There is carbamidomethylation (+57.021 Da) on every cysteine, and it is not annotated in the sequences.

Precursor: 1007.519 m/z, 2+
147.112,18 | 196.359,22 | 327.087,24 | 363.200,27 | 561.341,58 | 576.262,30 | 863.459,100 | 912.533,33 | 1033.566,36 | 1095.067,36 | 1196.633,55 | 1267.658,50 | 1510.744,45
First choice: GLGYLNEAYGISQSPFVAK
Certainty: highly likely
Lower-ranked matches: none
Molecular formula: C93H140N22O28
Calculated monoisotopic mass: 2013.0207 Da
Matched intensity: 68%
Cleavages seen: 7 of 18
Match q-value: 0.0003
Explained peaks: 147.112 y1, 561.341 y5, 863.459 y8, 1033.566 y10, 1196.633 y11, 1267.658 y12, 1510.744 y14

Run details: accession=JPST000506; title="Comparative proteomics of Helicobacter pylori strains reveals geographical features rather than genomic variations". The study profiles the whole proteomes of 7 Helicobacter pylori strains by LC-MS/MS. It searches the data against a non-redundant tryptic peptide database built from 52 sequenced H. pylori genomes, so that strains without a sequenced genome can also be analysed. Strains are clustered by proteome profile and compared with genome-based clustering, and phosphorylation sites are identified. Experimental condition: organism: Helicobacter pylori. Digest: trypsin.